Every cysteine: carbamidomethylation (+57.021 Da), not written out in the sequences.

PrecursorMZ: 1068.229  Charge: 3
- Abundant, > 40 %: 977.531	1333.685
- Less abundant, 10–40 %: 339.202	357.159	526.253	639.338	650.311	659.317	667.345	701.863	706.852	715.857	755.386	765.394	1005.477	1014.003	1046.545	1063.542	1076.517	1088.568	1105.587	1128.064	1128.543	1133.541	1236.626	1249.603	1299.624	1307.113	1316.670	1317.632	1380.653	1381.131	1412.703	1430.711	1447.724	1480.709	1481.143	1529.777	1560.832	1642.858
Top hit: YGGNLIHSYAGPSLVIINPMQPLQIYSEK (0.99)
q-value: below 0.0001
Species: Dreissena polymorpha
Measured neutral mass: 3201.665 Da
Order taken from the database: Y1-H7, S8-Y9, P12-S13, P22-Q24, Y26-K29
Peak annotations:
y4: 526.253
y5: 639.338
y8: 977.531
y9: 1105.587
y10: 1236.626
y11: 1333.685
y11^2+: 667.345
y12: 1447.724
b7: 755.386
b9: 1005.477
b10: 1076.517
b11: 1133.541
b13: 1317.632
b13^2+: 659.317
b14: 1430.711
b14^2+: 715.857
b15: 1529.777
b15^2+: 765.394
b16: 1642.858
y9-NH3: 1088.568
y11-NH3: 1316.670
b13-H2O: 1299.624
b13-H2O^2+: 650.311
b14-H2O: 1412.703
b14-H2O^2+: 706.852
int(QPL): 339.202
int(PMQ): 357.159

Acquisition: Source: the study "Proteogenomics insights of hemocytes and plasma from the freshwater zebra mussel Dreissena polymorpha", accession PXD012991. Sample source (organism): Dreissena polymorpha. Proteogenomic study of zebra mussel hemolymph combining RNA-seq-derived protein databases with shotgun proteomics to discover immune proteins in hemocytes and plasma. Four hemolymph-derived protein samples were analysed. Digestion of the proteins employed trypsin. The mass spectrometer used for acquisition was Q Exactive.